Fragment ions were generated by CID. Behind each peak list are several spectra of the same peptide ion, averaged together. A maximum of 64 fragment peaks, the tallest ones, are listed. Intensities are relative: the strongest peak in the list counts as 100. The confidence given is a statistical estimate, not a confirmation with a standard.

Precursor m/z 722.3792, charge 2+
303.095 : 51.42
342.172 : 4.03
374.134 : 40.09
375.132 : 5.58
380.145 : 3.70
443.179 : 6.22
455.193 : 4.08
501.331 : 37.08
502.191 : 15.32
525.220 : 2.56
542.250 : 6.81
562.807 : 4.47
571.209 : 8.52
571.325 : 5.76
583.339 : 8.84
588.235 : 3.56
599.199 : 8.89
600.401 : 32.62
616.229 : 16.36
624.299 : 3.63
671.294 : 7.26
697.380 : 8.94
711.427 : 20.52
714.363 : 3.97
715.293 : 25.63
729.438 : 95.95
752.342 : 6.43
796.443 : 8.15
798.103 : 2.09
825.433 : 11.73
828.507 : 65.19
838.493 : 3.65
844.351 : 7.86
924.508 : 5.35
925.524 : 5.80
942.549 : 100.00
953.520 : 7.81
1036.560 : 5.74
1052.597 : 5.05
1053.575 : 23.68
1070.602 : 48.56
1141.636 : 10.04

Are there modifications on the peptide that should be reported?
Yep: acetylation on the N-terminus.

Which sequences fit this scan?
[Acetyl]-MEAQNVEVAALVK [0.99]

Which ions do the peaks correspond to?
* 303.095 = b(2)
* 342.172 = int QNV
* 374.134 = b(3)
* 375.132 = b(3) 13C
* 443.179 = int EAQN
* 501.331 = y(5)
* 502.191 = b(4)
* 562.807 = y(11)-NH3²⁺
* 571.325 = y(11)²⁺
* 588.235 = a(5)
* 599.199 = b(5)-NH3
* 600.401 = y(6)
* 616.229 = b(5)
* 711.427 = y(7)-H2O
* 715.293 = b(6)
* 729.438 = y(7)
* 828.507 = y(8)
* 844.351 = b(7)
* 925.524 = y(9)-NH3
* 942.549 = y(9)
* 1052.597 = y(10)-H2O
* 1053.575 = y(10)-NH3
* 1070.602 = y(10)
* 1141.636 = y(11)

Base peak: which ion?
The m/z 942.549 peak is y(9), meaning the last 9 residues (NVEVAALVK), charge 1+.